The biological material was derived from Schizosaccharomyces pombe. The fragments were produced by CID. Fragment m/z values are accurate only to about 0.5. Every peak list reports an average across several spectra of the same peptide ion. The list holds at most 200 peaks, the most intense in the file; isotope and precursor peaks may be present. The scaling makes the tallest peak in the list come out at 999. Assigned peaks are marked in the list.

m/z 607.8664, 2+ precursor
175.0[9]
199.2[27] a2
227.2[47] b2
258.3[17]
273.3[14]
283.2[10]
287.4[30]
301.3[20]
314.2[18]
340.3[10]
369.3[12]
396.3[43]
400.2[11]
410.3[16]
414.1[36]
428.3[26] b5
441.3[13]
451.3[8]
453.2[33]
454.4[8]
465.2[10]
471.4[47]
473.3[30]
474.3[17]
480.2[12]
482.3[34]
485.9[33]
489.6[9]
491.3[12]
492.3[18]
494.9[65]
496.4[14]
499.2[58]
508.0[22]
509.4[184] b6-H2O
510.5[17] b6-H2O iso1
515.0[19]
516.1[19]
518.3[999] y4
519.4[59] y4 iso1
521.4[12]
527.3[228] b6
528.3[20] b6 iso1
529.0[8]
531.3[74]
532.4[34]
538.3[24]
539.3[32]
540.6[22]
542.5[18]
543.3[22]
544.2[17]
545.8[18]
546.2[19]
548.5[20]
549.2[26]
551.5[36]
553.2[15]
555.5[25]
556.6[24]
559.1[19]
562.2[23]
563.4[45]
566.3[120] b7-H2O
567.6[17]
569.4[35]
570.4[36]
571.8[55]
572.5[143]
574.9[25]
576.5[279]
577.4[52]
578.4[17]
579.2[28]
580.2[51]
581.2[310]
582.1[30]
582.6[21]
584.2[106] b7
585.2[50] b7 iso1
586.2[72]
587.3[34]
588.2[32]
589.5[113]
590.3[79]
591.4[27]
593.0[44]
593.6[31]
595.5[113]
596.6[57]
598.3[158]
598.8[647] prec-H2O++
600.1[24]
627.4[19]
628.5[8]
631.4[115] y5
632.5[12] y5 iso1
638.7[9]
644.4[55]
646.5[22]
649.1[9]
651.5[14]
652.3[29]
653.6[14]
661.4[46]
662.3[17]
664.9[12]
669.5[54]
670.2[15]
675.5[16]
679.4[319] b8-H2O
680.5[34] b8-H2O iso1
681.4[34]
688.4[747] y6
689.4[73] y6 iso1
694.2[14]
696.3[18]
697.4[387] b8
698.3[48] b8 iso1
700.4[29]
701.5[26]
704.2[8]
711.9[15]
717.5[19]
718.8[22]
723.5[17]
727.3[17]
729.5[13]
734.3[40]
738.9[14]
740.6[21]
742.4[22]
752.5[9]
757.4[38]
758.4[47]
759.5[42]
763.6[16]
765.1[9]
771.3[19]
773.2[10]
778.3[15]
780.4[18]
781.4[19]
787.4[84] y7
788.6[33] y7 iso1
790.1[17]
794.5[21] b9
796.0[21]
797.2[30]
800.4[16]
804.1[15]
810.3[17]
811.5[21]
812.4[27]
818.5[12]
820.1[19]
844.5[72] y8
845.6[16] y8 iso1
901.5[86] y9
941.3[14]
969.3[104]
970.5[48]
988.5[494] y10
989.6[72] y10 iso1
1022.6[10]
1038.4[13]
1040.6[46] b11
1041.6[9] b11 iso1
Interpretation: ILSGGVGIPFVR
Certainty: very strong
Mods: none | Calculated mass: 1213.7183 Da | Matched intensity: 54% | Cleavages seen: 9 of 11